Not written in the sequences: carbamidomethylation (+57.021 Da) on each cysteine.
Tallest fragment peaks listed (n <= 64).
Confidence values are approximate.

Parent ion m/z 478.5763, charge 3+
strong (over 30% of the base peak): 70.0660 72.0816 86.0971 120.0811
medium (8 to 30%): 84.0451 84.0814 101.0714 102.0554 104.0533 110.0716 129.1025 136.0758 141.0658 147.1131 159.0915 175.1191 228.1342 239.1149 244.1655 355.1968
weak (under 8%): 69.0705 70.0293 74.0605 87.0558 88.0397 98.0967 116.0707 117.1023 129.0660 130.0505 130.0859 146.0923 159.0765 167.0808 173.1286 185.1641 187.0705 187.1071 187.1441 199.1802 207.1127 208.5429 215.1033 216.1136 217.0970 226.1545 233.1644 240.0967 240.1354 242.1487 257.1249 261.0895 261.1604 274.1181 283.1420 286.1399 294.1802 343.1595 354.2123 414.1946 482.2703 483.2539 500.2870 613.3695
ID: ADVQMEFIQQPK 0.99
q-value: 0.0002
From protein: Microtubule-associated protein (MAP2, A0ABI7YUH5)
Location: 1364-1375
Protein's organism: Felis catus
Measured neutral mass: 1432.707 Da
Residues whose order the peaks leave open: A1-D2, M5-F7
Matched peaks: 70.0660 imm. P; 72.0816 imm. V; 74.0605 y1(2+); 84.0451 imm. E-18; 84.0814 imm. K-17; 86.0971 imm. L/I; 88.0397 imm. D; 101.0714 imm. Q; 102.0554 imm. E; 104.0533 imm. M; 120.0811 imm. F; 129.1025 y1-18; 130.0859 y1-17; 147.1131 y1; 159.0765 a2; 187.0705 b2; 187.1071 int. DV-28; 215.1033 int. DV; 226.1545 y2-18; 228.1342 int. VQ; 233.1644 int. FI-28; 242.1487 int. IQ; 244.1655 y2; 257.1249 int. QQ; 261.0895 int. ME; 261.1604 int. FI; 286.1399 b3; 343.1595 int. DVQ; 354.2123 y3-18; 355.1968 y3-17; 414.1946 b4; 482.2703 y4-18; 483.2539 y4-17; 500.2870 y4; 613.3695 y5

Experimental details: Sample species: Felis catus. Peptides were generated by digestion with trypsin. Mass spectrometer Q Exactive HF, fragmentation HCD.